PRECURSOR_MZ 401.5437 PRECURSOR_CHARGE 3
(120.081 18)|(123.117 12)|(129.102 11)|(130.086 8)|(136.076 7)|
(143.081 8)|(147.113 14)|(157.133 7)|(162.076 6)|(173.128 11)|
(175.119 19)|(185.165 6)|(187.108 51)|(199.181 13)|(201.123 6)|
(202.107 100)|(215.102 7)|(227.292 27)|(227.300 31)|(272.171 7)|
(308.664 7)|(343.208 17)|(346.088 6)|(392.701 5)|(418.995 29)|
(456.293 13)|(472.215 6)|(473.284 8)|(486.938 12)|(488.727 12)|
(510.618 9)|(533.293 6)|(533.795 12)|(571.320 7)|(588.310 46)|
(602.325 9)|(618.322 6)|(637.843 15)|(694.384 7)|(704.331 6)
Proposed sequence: IIGDTSGHFQK (confidence 65%)
Observed mass: 1201.609 Da
What each peak is: immonium F at 120.081, y1-H2O+ at 129.102, y1-NH3+ at 130.086, y1+ at 147.113, a2+ at 199.181, y5++ at 308.664, y9++ at 488.727

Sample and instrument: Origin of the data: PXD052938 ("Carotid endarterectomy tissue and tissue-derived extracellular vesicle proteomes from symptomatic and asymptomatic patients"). Sampled organism(s): Homo sapiens. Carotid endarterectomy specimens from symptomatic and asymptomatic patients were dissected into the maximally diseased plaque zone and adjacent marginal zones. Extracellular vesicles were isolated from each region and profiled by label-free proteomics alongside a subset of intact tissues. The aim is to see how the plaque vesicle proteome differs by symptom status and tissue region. Proteins were digested with trypsin. Acquired on Orbitrap Exploris 480 with HCD.